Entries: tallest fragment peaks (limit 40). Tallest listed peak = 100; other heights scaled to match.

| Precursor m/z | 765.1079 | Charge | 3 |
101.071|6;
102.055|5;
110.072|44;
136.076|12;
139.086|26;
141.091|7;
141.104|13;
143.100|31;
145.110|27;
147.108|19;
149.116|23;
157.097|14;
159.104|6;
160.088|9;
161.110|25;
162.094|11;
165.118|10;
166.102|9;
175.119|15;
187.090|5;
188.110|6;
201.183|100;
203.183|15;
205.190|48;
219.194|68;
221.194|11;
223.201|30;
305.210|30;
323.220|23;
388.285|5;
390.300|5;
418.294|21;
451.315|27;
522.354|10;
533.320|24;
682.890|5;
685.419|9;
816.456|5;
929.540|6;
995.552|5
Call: [iTRAQ8plex]-LDHK[iTRAQ8plex]FDLMYAK[iTRAQ8plex] [99%]
Modified residues: an iTRAQ 8-plex tag on the N-terminus, an iTRAQ 8-plex tag on K4 and an iTRAQ 8-plex tag on K11
Theoretical neutral mass: 2292.3068 Da
Explained intensity: 26%
Bond coverage: 7 of 10
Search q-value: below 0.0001
Peak assignments:
  110.072 imm H
  305.210 intact tag
  451.315 y1
  533.320 b2
  418.294 b1
  136.076 imm Y
  522.354 y2
  685.419 y3
  929.540 y5
  682.890 b6^2
  816.456 y4
  390.300 a1

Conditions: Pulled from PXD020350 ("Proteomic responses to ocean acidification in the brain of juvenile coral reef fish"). Species sampled: Acanthochromis polyacanthus. Sample details: material: whole brain; time: juvenile, 5 weeks old; extract: protein, tryptic peptides, SCX fractionated; mixed channels: control and elevated CO2 (short-term, long-term, inter-generational) for sensitive and tolerant parental phenotypes. The digesting enzyme was trypsin. Instrument | Q Exactive HF.